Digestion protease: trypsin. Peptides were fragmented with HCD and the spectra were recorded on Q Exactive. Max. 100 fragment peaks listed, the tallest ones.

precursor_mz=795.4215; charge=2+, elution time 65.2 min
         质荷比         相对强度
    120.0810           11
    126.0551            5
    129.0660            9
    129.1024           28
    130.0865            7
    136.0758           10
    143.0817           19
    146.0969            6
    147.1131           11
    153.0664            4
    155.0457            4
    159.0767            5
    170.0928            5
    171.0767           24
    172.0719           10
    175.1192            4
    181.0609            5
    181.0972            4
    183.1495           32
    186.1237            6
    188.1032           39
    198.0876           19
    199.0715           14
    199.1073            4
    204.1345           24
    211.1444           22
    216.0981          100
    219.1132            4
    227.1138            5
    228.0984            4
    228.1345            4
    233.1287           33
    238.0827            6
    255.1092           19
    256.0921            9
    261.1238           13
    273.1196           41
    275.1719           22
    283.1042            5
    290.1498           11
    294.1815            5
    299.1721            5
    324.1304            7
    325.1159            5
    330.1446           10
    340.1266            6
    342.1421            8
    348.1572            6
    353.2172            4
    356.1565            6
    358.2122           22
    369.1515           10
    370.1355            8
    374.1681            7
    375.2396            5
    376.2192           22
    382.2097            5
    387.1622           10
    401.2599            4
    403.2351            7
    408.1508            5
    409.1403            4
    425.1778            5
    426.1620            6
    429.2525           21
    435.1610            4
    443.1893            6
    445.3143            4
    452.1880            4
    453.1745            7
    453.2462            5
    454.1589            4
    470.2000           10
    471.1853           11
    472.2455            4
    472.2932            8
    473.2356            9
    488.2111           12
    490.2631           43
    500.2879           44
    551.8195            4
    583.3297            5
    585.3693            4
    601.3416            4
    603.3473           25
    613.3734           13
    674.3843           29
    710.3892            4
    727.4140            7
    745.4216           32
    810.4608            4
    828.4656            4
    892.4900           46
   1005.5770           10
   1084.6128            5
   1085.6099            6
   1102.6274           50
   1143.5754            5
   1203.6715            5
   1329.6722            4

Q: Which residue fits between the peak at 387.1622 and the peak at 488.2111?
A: The gap amounts to 101.0489; the matching residue is threonine (T) at residue mass 101.0477.

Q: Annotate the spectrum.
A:
147.1131,y1
204.1345,y2
275.1719,y3
376.2192,y4
490.2631,y5
603.3473,y6
674.3843,y7
745.4216,y8
892.4900,y9
1005.5770,y10
1102.6274,y11
551.8195,y11++
1203.6715,y12
216.0981,b2
273.1196,b3
387.1622,b4
488.2111,b5
129.1024,y1-H2O
130.0865,y1-NH3
186.1237,y2-H2O
358.2122,y4-H2O
473.2356,y5-NH3
727.4140,y8-H2O
1084.6128,y11-H2O
1085.6099,y11-NH3
198.0876,b2-H2O
199.0715,b2-NH3
255.1092,b3-H2O
256.0921,b3-NH3
369.1515,b4-H2O
370.1355,b4-NH3
470.2000,b5-H2O
471.1853,b5-NH3
188.1032,a2
129.0660,internal-AG
143.0817,internal-AA
159.0767,internal-TG
172.0719,internal-GN
181.0972,internal-TP-H2O
183.1495,internal-PI-CO
199.1073,internal-TP
211.1444,internal-PI
219.1132,internal-FA
228.1345,internal-IN
290.1498,internal-FAA
299.1721,internal-AIN
374.1681,internal-TGNT
403.2351,internal-IFAA
429.2525,internal-PIFA
500.2879,internal-PIFAA
613.3734,internal-PIFAAI
120.0810,immonium F

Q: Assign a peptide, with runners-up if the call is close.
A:
1) NTGNTPIFAAINTAGK - near certain

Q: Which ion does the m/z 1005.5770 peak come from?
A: m/z 1005.5770 is identified as y10, representing the last 10 residues (IFAAINTAGK), charge 1+.